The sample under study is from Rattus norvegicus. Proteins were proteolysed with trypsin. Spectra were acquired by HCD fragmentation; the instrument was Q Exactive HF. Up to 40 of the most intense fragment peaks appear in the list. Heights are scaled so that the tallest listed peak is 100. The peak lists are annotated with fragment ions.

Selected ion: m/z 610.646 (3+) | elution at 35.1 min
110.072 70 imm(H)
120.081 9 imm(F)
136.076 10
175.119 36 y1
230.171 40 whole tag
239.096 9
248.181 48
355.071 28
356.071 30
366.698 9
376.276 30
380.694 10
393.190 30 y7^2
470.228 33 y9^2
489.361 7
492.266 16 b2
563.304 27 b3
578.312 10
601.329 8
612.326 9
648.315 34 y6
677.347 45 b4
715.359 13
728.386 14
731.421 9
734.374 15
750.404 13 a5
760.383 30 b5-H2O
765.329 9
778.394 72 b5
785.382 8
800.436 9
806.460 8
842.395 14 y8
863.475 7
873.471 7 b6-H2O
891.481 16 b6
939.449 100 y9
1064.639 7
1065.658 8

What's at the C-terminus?
Arginine (R).

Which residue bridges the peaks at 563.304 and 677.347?
The two peaks differ by 114.043; this matches asparagine (N), residue mass 114.043.

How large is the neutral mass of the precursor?
1828.916 Da, calculated as (m/z − 1.00728) × 3.

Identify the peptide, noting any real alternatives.
(+229.16)-DFANTIPGHGGIMDR
Chance of being right: 99%

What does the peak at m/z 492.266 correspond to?
You are looking at b2 at m/z 492.266, which corresponds to the first 2 residues (DF), charge 1+.

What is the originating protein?
Phosphatidate cytidylyltransferase 1 (Cds1, O35052), residues 385 to 399 (shared; other genes: 1).

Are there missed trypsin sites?
No missed sites.

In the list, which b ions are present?
b2, b3, b4, b5 and b6.